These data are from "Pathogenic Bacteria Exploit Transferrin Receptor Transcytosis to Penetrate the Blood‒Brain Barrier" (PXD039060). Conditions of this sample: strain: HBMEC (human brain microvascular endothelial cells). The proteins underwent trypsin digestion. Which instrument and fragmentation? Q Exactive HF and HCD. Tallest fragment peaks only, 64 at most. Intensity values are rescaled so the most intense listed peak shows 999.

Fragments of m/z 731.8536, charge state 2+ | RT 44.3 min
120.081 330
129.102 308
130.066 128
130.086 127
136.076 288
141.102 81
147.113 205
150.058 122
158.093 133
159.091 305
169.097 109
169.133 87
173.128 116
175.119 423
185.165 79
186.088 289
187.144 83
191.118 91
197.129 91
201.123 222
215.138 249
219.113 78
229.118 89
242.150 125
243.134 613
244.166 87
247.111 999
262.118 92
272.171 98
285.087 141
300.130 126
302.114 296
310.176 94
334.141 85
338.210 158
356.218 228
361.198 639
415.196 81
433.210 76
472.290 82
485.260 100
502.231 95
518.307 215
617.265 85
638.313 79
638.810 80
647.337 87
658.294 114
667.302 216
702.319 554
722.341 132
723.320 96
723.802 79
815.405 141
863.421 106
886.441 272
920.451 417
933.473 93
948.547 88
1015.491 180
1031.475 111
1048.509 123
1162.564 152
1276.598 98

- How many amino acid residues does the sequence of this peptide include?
  Length: 12 residues.

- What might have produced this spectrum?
  WDLQGSEEPVFR
P(correct): 99%

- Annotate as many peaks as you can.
  F immonium	120.081
y1-NH3	158.093
W immonium	159.091
y1	175.119
b2	302.114
b3	415.196
y4	518.307
y11^2+	638.810
y7	863.421
y8	920.451
y9-NH3	1031.475
y9	1048.509
y11	1276.598